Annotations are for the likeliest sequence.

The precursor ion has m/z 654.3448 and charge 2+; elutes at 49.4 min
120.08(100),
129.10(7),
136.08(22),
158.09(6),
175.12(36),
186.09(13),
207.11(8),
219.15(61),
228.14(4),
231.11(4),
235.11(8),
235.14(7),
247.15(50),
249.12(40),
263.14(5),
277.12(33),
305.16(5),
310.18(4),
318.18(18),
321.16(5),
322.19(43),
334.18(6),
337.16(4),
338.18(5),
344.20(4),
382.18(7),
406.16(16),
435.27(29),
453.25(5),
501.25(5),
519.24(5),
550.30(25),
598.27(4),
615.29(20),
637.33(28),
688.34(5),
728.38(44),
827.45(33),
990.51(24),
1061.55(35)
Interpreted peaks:
120.08: immonium F
136.08: immonium Y
158.09: y_1-NH3
175.12: y_1
207.11: internal AY-CO
219.15: a_2
228.14: internal LN
235.11: internal AY
235.14: internal YV-CO
247.15: b_2
263.14: internal YV
318.18: b_3
321.16: y_2-NH3
334.18: internal AYV
338.18: y_2
382.18: internal FAY
501.25: y_3
598.27: y_4-NH3
615.29: y_4
728.38: y_5
827.45: y_6
990.51: y_7
1061.55: y_8
Interpretation: VFAYVLNYYR
ID confidence: confident, 99%
Other contenders: none close
Formula: C65H90N14O15
Matched intensity: 66%
Observed mass: 1306.675 Da

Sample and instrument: Source species: Homo sapiens. These are HCD spectra.